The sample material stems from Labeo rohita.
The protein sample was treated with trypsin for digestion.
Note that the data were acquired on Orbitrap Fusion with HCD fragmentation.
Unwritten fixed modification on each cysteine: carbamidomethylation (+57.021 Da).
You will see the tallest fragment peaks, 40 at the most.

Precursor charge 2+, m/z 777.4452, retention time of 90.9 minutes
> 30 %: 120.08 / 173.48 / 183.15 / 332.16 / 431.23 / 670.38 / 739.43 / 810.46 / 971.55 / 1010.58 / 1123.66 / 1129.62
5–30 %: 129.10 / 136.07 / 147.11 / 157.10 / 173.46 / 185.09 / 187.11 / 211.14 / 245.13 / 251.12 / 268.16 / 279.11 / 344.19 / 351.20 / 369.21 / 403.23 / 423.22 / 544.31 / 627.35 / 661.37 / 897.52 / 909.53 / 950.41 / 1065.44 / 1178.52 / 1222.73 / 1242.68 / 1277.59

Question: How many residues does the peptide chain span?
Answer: Number of residues: 15.

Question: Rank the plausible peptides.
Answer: SPFVITVAPPLDLGK (fairly high)

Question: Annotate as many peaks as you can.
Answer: imm. F at 120.08, y1-H2O+ at 129.10, y1+ at 147.11, a2+ at 157.10, PL-CO internal at 183.15, b2+ at 185.09, y2-NH3+ at 187.11, PL internal at 211.14, PF internal at 245.13, VAP internal at 268.16, b3+ at 332.16, PFV internal at 344.19, TVAP internal at 369.21, a4+ at 403.23, PPLD internal at 423.22, b4+ at 431.23, b5+ at 544.31, b6-H2O+ at 627.35, y7+ at 739.43, y8+ at 810.46, y9+ at 909.53, y10+ at 1010.58, y11+ at 1123.66, y12+ at 1222.73

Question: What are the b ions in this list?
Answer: b2, b3, b4 and b5.

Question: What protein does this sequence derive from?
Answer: Filamin-C (H4Q32_018069, A0ABQ8LBE8), residues 980 to 994; number of other genes with the same peptide: 1.